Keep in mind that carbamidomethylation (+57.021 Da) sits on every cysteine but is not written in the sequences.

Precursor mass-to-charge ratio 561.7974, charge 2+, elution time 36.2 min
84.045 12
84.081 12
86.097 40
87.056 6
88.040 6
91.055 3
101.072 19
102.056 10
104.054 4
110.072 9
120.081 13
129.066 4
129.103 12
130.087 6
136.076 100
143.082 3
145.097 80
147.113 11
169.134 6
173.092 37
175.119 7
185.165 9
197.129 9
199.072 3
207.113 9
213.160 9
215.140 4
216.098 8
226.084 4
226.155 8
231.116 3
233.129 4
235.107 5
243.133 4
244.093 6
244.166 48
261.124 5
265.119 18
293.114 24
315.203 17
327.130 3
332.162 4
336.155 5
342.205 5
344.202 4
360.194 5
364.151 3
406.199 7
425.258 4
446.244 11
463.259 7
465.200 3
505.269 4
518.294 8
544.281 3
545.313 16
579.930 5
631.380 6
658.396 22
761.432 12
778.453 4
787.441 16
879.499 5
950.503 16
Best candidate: TAYEIVMAPK - 0.99
Monoisotopic mass: 1121.5791 Da
Precursor error: +1.0 ppm
Explained intensity: 77%
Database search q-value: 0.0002
Observed mass: 1121.580 Da
Order not fixed by the main ion series: T1-A2
Identified fragments: 147.113 (y1), 244.166 (y2), 315.203 (y3), 446.244 (y4), 545.313 (y5), 658.396 (y6), 787.441 (y7), 950.503 (y8), 173.092 (b2), 336.155 (b3), 465.200 (b4), 129.103 (y1-H2O), 130.087 (y1-NH3), 226.155 (y2-H2O), 145.097 (a2), 185.165 (int(IV-CO)), 207.113 (int(AY-CO)), 213.160 (int(IV)), 215.140 (int(EI-CO)), 231.116 (int(VM)), 235.107 (int(AY)), 243.133 (int(EI)), 265.119 (int(YE-CO)), 293.114 (int(YE)), 342.205 (int(EIV)), 344.202 (int(IVM)), 364.151 (int(AYE)), 406.199 (int(YEI)), 505.269 (int(YEIV)), 84.045 (imm. E-H2O), 84.081 (imm. K-NH3), 86.097 (imm. L/I), 102.056 (imm. E), 104.054 (imm. M), 136.076 (imm. Y)

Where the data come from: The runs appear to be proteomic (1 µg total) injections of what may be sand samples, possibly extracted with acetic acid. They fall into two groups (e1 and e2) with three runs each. The sample was digested using trypsin. The fragments were produced by HCD.